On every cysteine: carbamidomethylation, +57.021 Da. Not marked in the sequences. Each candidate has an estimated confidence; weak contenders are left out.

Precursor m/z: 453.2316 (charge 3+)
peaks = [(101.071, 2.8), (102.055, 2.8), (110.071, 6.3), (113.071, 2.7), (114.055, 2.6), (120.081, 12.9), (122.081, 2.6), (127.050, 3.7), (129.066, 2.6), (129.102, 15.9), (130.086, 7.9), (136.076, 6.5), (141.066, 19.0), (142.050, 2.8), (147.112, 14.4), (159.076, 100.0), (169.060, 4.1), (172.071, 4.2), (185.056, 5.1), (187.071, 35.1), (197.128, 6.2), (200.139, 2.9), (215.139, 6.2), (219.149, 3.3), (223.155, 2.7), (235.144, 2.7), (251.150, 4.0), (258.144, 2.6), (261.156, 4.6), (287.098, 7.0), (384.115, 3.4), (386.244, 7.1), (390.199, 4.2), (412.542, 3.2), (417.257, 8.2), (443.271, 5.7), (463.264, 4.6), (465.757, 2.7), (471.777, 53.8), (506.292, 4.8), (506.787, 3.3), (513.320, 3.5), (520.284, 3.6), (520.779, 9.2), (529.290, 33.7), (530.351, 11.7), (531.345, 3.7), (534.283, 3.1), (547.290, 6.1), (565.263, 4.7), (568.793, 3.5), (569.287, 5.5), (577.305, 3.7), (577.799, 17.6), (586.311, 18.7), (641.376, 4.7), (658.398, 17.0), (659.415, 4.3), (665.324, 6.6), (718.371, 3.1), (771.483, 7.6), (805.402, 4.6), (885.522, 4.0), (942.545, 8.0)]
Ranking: {"DANN[+0.9840]GNLQLRNK": "near certain"}
Calculated mass: 1356.6746 Da | Intensity explained: 67% | Bond coverage: 9 of 11 | Observed mass: 1356.673 Da | Order taken from the database: D1-A2, Q8-L9
Peak identities: imm Q at 101.071 | y1-H2O at 129.102 | y1-NH3 at 130.086 | y1 at 147.112 | a2 at 159.076 | b2-H2O at 169.060 | int GN at 172.071 | b2 at 187.071 | y2 at 261.156 | int NN[+0.9840]G at 287.098 | y6++ at 386.244 | y3 at 417.257 | y8-NH3++ at 463.264 | y8++ at 471.777 | y9-NH3++ at 520.779 | y9++ at 529.290 | y10-NH3++ at 577.799 | y10++ at 586.311 | y5-NH3 at 641.376 | y5 at 658.398 | y6 at 771.483 | y7 at 885.522 | y8 at 942.545

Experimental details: This sample is of Homo sapiens origin. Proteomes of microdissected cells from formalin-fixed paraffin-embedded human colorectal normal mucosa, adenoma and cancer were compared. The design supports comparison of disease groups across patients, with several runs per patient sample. Sample conditions: material: colorectal tissue, microdissected cells (FFPE); clinical group: adenoma. The protease used was trypsin. Frag. method: HCD.